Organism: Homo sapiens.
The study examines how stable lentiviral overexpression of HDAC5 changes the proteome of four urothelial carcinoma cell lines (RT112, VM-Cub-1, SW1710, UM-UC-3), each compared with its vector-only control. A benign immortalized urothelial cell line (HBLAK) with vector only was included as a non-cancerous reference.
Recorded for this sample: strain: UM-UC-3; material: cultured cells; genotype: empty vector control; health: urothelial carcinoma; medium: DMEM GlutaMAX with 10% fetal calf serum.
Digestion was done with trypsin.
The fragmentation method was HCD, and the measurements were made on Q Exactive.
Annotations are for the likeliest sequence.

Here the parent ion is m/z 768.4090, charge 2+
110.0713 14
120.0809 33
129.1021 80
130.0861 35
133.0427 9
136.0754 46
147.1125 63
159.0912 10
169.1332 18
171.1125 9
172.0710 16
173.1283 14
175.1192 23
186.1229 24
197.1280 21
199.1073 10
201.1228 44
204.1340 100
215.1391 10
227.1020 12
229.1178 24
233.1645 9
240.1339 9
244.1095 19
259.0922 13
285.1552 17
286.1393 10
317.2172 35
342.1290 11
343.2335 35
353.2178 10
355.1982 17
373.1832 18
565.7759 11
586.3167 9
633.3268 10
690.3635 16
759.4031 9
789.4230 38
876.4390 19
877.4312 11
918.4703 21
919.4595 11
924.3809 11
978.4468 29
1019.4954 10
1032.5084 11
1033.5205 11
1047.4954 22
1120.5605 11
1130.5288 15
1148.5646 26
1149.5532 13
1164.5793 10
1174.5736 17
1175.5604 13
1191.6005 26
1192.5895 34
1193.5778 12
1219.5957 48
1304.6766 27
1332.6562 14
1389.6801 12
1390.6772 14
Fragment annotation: 147.1125 is y1 +K | 204.1340 is y2 +G | 317.2172 is y3 +I | 373.1832 is b3 +RTD | 633.3268 is b5 +IF | 690.3635 is b6 +G | 789.4230 is b7 +V | 918.4703 is b8 +E | 1047.4954 is b9 +E | 1148.5646 is b10 +T | 1219.5957 is b11 +A | 1332.6562 is b12 +I | 1389.6801 is b13 +G | 129.1021 is y1-H2O | 130.0861 is y1-NH3 | 186.1229 is y2-H2O | 1033.5205 is y10-NH3 | 1130.5288 is b10-H2O | 565.7759 is b10-H2O++ | 1120.5605 is a10 | 1191.6005 is a11 | 1304.6766 is a12 | 759.4031 is precursor-H2O++ | 286.1393 is internal-GVE | 120.0809 is imm. F | 1390.6772 is b13 isotope
Possible peptides:
#1 RTDIFGVEETAIGK - high, 99%
Modifications: none; Monoisotopic mass: 1534.7991 Da; Precursor error: +2.8 ppm; Explained intensity: 54%; Cleavages seen: 10 of 13; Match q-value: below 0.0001; Taxon: Homo sapiens; Measured neutral mass: 1534.803 Da